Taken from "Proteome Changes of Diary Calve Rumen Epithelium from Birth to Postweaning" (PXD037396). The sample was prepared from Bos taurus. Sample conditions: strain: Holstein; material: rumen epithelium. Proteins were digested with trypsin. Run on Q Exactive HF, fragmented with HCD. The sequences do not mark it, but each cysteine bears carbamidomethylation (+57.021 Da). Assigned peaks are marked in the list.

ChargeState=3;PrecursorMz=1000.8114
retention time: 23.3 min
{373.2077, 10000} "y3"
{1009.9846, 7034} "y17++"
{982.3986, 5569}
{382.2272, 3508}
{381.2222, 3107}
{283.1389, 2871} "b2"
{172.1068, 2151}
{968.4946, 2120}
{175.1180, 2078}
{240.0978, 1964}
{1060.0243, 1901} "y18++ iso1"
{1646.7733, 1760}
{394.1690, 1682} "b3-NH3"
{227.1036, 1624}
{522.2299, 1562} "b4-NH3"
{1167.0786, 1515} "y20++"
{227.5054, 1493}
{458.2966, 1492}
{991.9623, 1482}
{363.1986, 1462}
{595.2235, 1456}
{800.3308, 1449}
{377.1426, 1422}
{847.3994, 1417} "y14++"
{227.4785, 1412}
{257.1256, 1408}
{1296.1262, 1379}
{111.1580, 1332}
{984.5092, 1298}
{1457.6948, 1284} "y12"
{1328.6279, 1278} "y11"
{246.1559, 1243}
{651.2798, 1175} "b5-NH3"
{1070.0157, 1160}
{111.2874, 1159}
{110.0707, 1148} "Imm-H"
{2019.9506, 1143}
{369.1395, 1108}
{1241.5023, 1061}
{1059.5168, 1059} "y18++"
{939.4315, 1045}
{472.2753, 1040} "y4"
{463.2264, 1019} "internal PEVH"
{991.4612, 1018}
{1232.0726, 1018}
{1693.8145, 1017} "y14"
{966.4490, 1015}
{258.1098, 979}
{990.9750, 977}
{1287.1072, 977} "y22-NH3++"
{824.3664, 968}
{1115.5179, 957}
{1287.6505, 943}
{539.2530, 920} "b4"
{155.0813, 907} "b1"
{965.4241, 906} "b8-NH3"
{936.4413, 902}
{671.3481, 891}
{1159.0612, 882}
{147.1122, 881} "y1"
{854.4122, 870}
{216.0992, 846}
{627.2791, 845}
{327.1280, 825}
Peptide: [Delta:H(2)C(2)]-QQQQESQVPEVHVEQQQQESQVPEK (50%)
Observed mass: 2999.412 Da